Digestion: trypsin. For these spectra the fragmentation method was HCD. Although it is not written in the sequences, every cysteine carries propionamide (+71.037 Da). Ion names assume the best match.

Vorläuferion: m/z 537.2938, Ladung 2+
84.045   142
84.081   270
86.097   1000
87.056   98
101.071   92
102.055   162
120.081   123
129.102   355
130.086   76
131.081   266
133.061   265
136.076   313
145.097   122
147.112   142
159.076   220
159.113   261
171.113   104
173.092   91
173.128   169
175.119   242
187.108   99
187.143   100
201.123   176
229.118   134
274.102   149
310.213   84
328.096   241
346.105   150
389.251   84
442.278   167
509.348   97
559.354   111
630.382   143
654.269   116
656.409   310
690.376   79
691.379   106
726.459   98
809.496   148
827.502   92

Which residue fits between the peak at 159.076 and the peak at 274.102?
The separation is 115.026, consistent with aspartate (D) at residue mass 115.027.

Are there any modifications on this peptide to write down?
No, none to report.

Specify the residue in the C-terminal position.
Lysine, written K.

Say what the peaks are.
147.112 = y1 +K; 630.382 = y6; 159.076 = b2 +SA; 274.102 = b3 +D; 129.102 = y1-H2O; 130.086 = y1-NH3; 131.081 = a2; 84.045 = imm. E-H2O; 84.081 = imm. K-NH3; 86.097 = imm. L/I; 102.055 = imm. E

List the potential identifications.
1) SADAVAAEIVK (prob. 99%)

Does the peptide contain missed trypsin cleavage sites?
None were missed.

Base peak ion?
The annotation at m/z 86.097 is imm. L/I, which stands for the immonium ion of leucine or isoleucine.